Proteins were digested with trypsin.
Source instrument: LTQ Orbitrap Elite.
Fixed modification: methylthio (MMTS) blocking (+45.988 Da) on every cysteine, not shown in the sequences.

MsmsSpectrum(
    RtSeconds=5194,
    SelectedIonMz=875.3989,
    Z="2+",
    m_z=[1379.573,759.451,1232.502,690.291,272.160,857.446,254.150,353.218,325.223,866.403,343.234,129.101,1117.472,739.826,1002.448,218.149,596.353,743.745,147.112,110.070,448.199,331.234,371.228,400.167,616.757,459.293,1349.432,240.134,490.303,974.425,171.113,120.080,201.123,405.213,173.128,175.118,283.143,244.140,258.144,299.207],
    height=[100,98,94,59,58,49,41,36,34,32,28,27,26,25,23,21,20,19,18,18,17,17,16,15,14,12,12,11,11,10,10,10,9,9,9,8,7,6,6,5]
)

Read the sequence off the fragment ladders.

The uncharged mass of the precursor at m/z 875.3989 (2+) is 1748.783 Da.

y ions, from the C-terminus, starting at water plus a proton (19.018):
y1 147.112: +128.094 = K
y2 218.149: +71.037 = A
y3 331.234: +113.085 = L/I
y4 459.293: +128.059 = Q
y5 596.353: +137.060 = H
y? 1002.448: +406.095 = residues not identified by this step
y? 1117.472: +115.024 = D
y? 1232.502: +115.030 = a gap consistent with D
y? 1379.573: +147.071 = F
End of the y ladder to MH+: 370.22 = residues not identified by this step

From a start of one proton (1.007), the b ions read from the N-terminal end:
b2 171.113: +170.106 = a gap (could be A + V, or G + L/I, in either order)
b3 272.160: +101.047 = T
b4 371.228: +99.068 = V

Putting the steps together: <170.106>TVF<115.030>D<406.095>HQLAK. This is not a full sequence. Read L as L or I.

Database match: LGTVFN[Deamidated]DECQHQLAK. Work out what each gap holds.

LG weighs 170.106, for the gap of 170.106.
N[Deamidated] weighs 115.027, for the gap of 115.030.
EC[Methylthio]Q weighs 406.098, for the gap of 406.095.
Total: 1748.786 Da calculated, 1748.783 Da from the precursor.

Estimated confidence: secure
Matched peaks: 110.070 [imm H]; 120.080 [imm F]; 129.101 [y1-H2O+]; 147.112 [y1+]; 171.113 [b2+]; 201.123 [y2-NH3+]; 218.149 [y2+]; 240.134 [internal-GTV-H2O]; 254.150 [b3-H2O+]; 258.144 [internal-GTV]; 272.160 [b3+]; 331.234 [y3+]; 343.234 [a4+]; 353.218 [b4-H2O+]; 371.228 [b4+]; 405.213 [internal-GTVF]; 459.293 [y4+]; 596.353 [y5+]; 616.757 [y10++]; 690.291 [y11++]; 739.826 [y12++]; 866.403 [prec-H2O++]; 1002.448 [y8+]; 1117.472 [y9+]; 1232.502 [y10+]; 1379.573 [y11+]